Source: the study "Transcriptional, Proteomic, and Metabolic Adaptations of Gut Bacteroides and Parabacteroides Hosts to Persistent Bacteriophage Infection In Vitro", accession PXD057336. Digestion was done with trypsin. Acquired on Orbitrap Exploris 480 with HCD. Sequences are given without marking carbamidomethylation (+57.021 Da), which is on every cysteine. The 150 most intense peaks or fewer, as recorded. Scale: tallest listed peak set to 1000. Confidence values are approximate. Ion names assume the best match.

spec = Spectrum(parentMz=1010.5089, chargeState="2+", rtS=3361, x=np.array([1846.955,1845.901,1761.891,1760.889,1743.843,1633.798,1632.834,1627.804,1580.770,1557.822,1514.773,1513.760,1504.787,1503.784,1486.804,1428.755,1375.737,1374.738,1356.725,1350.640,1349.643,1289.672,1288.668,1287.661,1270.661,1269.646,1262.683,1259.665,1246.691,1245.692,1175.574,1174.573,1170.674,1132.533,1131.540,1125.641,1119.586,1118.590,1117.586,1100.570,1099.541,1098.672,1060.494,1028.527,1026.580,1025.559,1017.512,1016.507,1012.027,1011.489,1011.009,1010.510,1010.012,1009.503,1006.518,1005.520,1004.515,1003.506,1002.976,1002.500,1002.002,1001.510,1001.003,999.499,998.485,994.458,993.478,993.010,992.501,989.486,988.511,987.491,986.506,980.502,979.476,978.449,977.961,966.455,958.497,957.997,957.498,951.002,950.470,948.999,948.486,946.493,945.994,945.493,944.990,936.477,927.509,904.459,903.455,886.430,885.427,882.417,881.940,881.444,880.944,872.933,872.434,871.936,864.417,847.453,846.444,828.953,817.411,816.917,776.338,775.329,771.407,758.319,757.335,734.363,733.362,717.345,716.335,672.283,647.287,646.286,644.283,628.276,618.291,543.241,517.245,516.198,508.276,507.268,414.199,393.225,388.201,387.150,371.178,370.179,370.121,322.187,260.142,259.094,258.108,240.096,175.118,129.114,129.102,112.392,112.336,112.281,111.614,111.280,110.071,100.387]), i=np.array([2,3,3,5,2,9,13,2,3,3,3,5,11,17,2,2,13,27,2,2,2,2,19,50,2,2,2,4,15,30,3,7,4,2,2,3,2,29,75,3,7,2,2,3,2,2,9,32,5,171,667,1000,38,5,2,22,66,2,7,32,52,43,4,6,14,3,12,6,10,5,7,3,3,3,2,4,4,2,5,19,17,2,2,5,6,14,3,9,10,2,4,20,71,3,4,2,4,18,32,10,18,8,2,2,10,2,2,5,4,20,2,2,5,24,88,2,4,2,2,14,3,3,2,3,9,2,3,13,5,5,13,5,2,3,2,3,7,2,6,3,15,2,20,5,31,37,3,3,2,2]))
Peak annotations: 129.114 is immonium R; 175.118 is y1; 240.096 is internal QE-H2O; 258.108 is internal QE; 259.094 is internal EE; 260.142 is b2; 322.187 is y2; 387.150 is internal QEE; 388.201 is b3; 393.225 is y3; 507.268 is y4; 508.276 is y4 M+1; 517.245 is b4; 618.291 is y5-H2O; 628.276 is b5-H2O; 646.286 is b5; 647.287 is b5 M+1; 716.335 is y6-NH3; 717.345 is y6-NH3 M+1; 733.362 is y6; 734.363 is y6 M+1; 775.329 is b6; 776.338 is b6 M+1; 816.917 is y14 2+; 846.444 is y7; 847.453 is y7 M+1; 871.936 is y15-H2O 2+; 872.434 is y15-NH3 2+; 872.933 is y15-NH3 2+ M+1; 880.944 is y15 2+; 881.444 is y15 2+ M+1; 881.940 is y15 2+ M+2; 936.477 is y16-NH3 2+; 944.990 is y16 2+; 945.493 is y16 2+ M+1; 945.994 is y16 2+ M+2; 986.506 is y9-H2O; 987.491 is y9-NH3; 988.511 is a8; 998.485 is b8-H2O; 1001.510 is precursor-H2O 2+; 1004.515 is y9; 1005.520 is y9 M+1; 1006.518 is y9 M+2; 1010.510 is precursor 2+; 1011.009 is precursor 2+ M+1; 1016.507 is b8; 1017.512 is b8 M+1; 1099.541 is b9-H2O; 1100.570 is y10-NH3; 1174.573 is b10; 1175.574 is b10 M+1; 1245.692 is y11; 1246.691 is y11 M+1; 1259.665 is a11; 1269.646 is b11-H2O; 1287.661 is b11; 1288.668 is b11 M+1; 1289.672 is b11 M+2; 1356.725 is y12-H2O; 1374.738 is y12; 1375.737 is y12 M+1; 1503.784 is y13; 1504.787 is y13 M+1; 1513.760 is b13; 1514.773 is b13 M+1; 1627.804 is b14; 1632.834 is y14; 1743.843 is y15-NH3; 1760.889 is y15; 1761.891 is y15 M+1; 1845.901 is b16
Likeliest peptide: MKQEEEKLTGLPENAFR
Estimated confidence: 99%
Alternative assignments: none found
Modifications: none; Chemical formula: C87H142N24O29S; Calculated monoisotopic mass: 2019.0095 Da; Matched intensity: 75%; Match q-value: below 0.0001; Neutral mass: 2019.003 Da; Stretches of unproven order: K7-L8, T9-G10, P12-E13